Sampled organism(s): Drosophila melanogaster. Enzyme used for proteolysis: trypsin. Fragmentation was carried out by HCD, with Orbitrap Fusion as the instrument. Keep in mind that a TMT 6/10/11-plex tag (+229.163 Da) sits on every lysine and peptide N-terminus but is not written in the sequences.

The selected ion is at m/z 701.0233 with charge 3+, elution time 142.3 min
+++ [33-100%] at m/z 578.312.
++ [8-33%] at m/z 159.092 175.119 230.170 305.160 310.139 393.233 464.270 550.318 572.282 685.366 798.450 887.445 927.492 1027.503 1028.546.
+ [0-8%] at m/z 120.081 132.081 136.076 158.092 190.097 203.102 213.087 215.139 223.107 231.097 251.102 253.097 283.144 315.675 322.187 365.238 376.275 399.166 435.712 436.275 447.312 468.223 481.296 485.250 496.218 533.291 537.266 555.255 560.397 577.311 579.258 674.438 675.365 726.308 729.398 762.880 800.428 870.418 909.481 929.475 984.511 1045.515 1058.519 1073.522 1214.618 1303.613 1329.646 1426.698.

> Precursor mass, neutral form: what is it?
The calculation (m/z − 1.00728) × 3 returns 2100.048 Da.

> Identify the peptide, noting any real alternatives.
YANPPDWTEILSYFR
Confidence in the match: high, 99%

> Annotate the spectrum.
immonium F at 120.08, immonium Y at 136.08, y1-17 at 158.09, immonium W at 159.09, y1 at 175.12, internal TE-28 at 203.10, internal PD at 213.09, internal SY-28 at 223.11, intact tag at 230.17, internal TE at 231.10, internal SY at 251.10, y2-17 at 305.16, internal PPD at 310.14, y2 at 322.19, a1 at 365.24, b1 at 393.23, internal PDW at 399.17, a2 at 436.28, b2 at 464.27, y3-17 at 468.22, y3 at 485.25, internal PPDW at 496.22, a3 at 550.32, y4-17 at 555.26, y4 at 572.28, b3 at 578.31, b4 at 675.37, y5 at 685.37, internal PPDWTE at 726.31, y6 at 798.45, b6-17 at 870.42, b6 at 887.45, y7-18 at 909.48, y7 at 927.49, y8 at 1028.55, b7 at 1073.52, y9 at 1214.62, b9 at 1303.61, y10 at 1329.65, y11 at 1426.70